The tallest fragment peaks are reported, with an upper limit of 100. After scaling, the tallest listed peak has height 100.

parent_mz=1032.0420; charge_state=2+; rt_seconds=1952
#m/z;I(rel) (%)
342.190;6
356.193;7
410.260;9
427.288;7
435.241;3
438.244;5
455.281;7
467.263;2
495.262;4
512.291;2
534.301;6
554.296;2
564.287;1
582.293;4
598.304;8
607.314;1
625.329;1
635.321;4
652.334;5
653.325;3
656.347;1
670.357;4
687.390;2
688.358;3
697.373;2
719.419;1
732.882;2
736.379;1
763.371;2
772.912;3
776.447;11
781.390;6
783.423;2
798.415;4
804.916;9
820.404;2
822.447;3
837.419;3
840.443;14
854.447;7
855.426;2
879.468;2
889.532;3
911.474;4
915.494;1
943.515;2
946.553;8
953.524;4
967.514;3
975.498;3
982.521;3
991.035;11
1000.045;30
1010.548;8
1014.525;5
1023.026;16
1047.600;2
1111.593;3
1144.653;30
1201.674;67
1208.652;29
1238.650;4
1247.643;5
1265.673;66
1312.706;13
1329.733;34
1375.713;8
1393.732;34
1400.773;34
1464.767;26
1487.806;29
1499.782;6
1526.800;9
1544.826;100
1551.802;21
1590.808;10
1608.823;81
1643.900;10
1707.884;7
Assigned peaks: 435.241 = y_3 +LM[+15.9949]R, 598.304 = y_4 +Y, 783.423 = y_5 +K[+57.0215], 840.443 = y_6 +G, 953.524 = y_7 +L, 1010.548 = y_8 +G, 1111.593 = y_9 +T, 1208.652 = y_10 +P, 1265.673 = y_11 +G, 1393.732 = y_12 +Q, 697.373 = y_12++, 1464.767 = y_13 +A, 732.882 = y_13++, 1551.802 = y_14 +S, 1608.823 = y_15 +G, 804.916 = y_15++, 1707.884 = y_16 +V, 854.447 = y_16++, 911.474 = y_17++ +N, 975.498 = y_19++ +GA, 356.193 = b_4, 512.291 = b_6 +VG, 670.357 = b_8 +SA, 798.415 = b_9 +Q, 855.426 = b_10 +G, 719.419 = y_5-CH4SO, 776.447 = y_6-CH4SO, 889.532 = y_7-CH4SO, 946.553 = y_8-CH4SO, 1047.600 = y_9-CH4SO, 1144.653 = y_10-CH4SO, 1201.674 = y_11-CH4SO, 1329.733 = y_12-CH4SO, 1375.713 = y_12-H2O, 688.358 = y_12-H2O++, 1400.773 = y_13-CH4SO, 1487.806 = y_14-CH4SO, 1544.826 = y_15-CH4SO, 1590.808 = y_15-H2O, 772.912 = y_15-CH4SO++, 1643.900 = y_16-CH4SO, 822.447 = y_16-CH4SO++, 879.468 = y_17-CH4SO++, 495.262 = b_6-NH3, 582.293 = b_7-NH3, 652.334 = b_8-H2O, 653.325 = b_8-NH3, 781.390 = b_9-NH3, 837.419 = b_10-H2O, 1000.045 = precursor-CH4SO++, 1023.026 = precursor-H2O++
Candidate: LGANVGSAQGPTGLGK[+57.0215]YLM[+15.9949]R
Confidence in the match: fairly high, 90%
Calculated monoisotopic mass: 2062.0630 Da
Taxon: Arabidopsis thaliana
Neutral mass: 2062.069 Da

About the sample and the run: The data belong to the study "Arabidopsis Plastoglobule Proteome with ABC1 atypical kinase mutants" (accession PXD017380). The sample derives from Arabidopsis thaliana. The sample: strain: Col-0; time: 2.5 weeks growth; medium: soil, 16 hour photoperiod. The enzyme used for digestion was trypsin. The mass spectrometer used for acquisition was Q Exactive.